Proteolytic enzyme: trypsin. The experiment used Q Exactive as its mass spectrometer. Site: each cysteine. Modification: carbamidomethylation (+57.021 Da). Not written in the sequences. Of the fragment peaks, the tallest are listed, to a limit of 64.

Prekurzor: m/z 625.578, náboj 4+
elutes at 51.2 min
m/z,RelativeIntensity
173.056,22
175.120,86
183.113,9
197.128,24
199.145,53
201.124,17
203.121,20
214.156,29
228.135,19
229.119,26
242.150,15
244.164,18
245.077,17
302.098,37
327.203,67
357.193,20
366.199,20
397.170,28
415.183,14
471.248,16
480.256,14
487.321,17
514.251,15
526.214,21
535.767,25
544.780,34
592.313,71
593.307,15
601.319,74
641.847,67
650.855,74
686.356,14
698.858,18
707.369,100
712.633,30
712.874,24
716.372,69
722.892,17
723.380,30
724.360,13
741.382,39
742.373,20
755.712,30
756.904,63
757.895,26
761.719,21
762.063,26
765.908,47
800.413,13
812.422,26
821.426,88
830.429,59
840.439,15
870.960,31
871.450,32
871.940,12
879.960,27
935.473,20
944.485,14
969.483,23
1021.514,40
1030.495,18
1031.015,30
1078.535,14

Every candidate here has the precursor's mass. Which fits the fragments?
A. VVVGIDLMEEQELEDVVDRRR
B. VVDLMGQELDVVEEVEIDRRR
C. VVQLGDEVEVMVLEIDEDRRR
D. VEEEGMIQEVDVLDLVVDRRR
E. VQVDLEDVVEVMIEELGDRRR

It is C, VVQLGDEVEVMVLEIDEDRRR. In terms of matched b and y ions, the counts are 4 for A, 7 for B, 19 for C, 4 for D and 5 for E.

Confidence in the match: firm
Assignments: 175.120 = y1 +R | 487.321 = y3 +RR | 244.164 = y3^2 | 366.199 = y5^2 +ED | 480.256 = y7^2 +ID | 544.780 = y8^2 +E | 601.319 = y9^2 +L | 650.855 = y10^2 +V | 716.372 = y11^2 +M | 765.908 = y12^2 +V | 830.429 = y13^2 +E | 879.960 = y14^2 +V | 944.485 = y15^2 +E | 1030.495 = y17^2 +GD | 199.145 = b2 +VV | 327.203 = b3 +Q | 741.382 = b7 | 840.439 = b8 +V | 969.483 = b9 +E | 357.193 = y5-H2O^2 | 471.248 = y7-H2O^2 | 535.767 = y8-H2O^2 | 592.313 = y9-H2O^2 | 641.847 = y10-H2O^2 | 707.369 = y11-H2O^2 | 756.904 = y12-H2O^2 | 821.426 = y13-H2O^2 | 870.960 = y14-H2O^2 | 871.450 = y14-NH3^2 | 935.473 = y15-H2O^2 | 1021.514 = y17-H2O^2 | 1078.535 = y18-NH3^2 | 724.360 = b7-NH3 | 173.056 = internal-GD | 201.124 = internal-EV-CO | 214.156 = internal-QL-CO | 228.135 = internal-VQ | 229.119 = internal-EV | 242.150 = internal-QL | 245.077 = internal-DE | 302.098 = internal-GDE | 415.183 = internal-LGDE